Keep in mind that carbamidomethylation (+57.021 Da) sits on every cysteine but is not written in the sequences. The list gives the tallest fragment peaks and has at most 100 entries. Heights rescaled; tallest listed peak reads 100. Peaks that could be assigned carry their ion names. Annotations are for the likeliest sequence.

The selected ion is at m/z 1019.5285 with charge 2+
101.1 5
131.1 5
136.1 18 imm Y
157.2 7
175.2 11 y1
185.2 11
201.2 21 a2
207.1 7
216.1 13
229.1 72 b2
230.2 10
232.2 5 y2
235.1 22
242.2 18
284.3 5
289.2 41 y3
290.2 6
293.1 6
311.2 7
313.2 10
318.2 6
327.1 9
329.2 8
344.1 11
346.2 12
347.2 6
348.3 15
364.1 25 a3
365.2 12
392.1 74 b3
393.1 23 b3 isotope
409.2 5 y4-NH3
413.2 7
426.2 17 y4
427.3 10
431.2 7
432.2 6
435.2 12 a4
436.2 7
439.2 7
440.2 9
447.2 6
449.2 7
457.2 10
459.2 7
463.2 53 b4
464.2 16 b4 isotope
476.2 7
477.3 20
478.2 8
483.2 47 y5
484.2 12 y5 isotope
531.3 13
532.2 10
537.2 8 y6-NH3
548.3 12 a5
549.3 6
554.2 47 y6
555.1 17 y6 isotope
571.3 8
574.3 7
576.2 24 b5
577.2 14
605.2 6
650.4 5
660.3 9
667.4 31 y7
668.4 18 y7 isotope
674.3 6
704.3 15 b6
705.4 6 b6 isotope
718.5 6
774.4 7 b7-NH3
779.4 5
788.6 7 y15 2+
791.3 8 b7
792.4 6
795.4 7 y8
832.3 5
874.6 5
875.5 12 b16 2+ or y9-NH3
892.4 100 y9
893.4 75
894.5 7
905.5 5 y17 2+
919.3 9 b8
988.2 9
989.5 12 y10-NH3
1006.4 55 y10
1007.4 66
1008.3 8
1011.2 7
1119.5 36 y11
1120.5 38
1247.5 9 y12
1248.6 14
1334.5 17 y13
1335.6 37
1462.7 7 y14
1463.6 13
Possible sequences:
* VEYALQSQINPQLAGHGGR: 99%
Modifications: none; Elemental formula: C88H140N28O28; Precursor error: +1.6 ppm; Explained intensity: 56%; Bond coverage: 17 of 18; Order taken from the database: V1-E2

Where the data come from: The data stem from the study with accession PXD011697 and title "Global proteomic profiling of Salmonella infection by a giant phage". The specimen is from Salmonella phage SPN3US. Sample details: material: cells; medium: M9CA medium with glucose. Enzyme: trypsin. The mass spectrometer used for acquisition was Orbitrap Fusion Lumos. Fragment masses are of low resolution, good to about 0.5 m/z.